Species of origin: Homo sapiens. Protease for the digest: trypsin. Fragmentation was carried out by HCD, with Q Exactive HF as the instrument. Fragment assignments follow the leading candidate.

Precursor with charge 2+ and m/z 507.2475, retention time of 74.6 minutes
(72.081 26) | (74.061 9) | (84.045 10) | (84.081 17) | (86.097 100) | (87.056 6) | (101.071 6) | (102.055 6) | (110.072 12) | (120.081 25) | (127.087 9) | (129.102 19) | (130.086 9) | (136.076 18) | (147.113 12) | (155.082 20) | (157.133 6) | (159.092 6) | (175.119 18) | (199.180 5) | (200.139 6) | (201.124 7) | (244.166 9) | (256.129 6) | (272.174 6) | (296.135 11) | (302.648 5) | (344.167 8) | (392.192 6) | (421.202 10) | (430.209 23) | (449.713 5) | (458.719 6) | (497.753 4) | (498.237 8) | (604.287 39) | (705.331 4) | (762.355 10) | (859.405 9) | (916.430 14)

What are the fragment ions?
m/z 175.119: y1 +R
m/z 604.287: y5
m/z 302.648: y5++
m/z 705.331: y6 +T
m/z 762.355: y7 +G
m/z 859.405: y8 +P
m/z 430.209: y8++
m/z 916.430: y9 +G
m/z 458.719: y9++
m/z 155.082: b2 +PG
m/z 344.167: y6-H2O++
m/z 421.202: y8-H2O++
m/z 449.713: y9-H2O++
m/z 392.192: b5-H2O
m/z 127.087: a2
m/z 498.237: precursor-H2O++
m/z 256.129: internal-PGT
m/z 74.061: T immonium

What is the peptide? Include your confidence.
{"PGPGTPC[Propionamide]ASR": "confident, 99%"}

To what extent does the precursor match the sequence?
m/z (calc) = 507.2453; error = +4.4 ppm.